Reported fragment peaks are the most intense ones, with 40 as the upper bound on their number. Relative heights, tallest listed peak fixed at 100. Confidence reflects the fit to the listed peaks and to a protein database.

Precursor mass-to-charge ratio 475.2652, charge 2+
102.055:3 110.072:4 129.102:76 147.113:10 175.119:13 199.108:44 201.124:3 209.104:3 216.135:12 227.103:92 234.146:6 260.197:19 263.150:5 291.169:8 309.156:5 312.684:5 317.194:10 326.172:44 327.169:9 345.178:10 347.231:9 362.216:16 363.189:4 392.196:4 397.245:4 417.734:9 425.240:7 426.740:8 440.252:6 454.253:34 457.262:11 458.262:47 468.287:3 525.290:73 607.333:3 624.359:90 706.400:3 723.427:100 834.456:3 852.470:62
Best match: PEVVAHAAR
Assignment confidence: 0.99
Monoisotopic mass: 948.5141 Da | Mass error: +1.8 ppm | Backbone bonds with an ion: 7 of 8 | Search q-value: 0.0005 | Protein's organism: Methanococcus maripaludis
Annotated peaks: y(1) = 175.12 | y(3) = 317.19 | y(4) = 454.25 | y(5) = 525.29 | y(5)^2 = 263.15 | y(6) = 624.36 | y(6)^2 = 312.68 | y(7) = 723.43 | y(7)^2 = 362.22 | y(8) = 852.47 | y(8)^2 = 426.74 | b(2) = 227.10 | b(3) = 326.17 | b(4) = 425.24 | y(6)-NH3 = 607.33 | y(7)-NH3 = 706.40 | y(8)-H2O = 834.46 | y(8)-H2O^2 = 417.73 | a(2) = 199.11 | a(4) = 397.25 | internal-AH = 209.10 | immonium E = 102.06 | immonium H = 110.07

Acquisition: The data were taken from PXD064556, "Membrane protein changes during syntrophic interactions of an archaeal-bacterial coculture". The study covers Nitratidesulfovibrio vulgaris str. Hildenborough and Methanococcus maripaludis S2. Sample conditions: treatment: monoculture; material: whole cells; medium: CCMA medium, anaerobic, 37 °C; time: stationary phase. The proteins underwent trypsin digestion. Instrument = Orbitrap Exploris 480; fragmentation = HCD.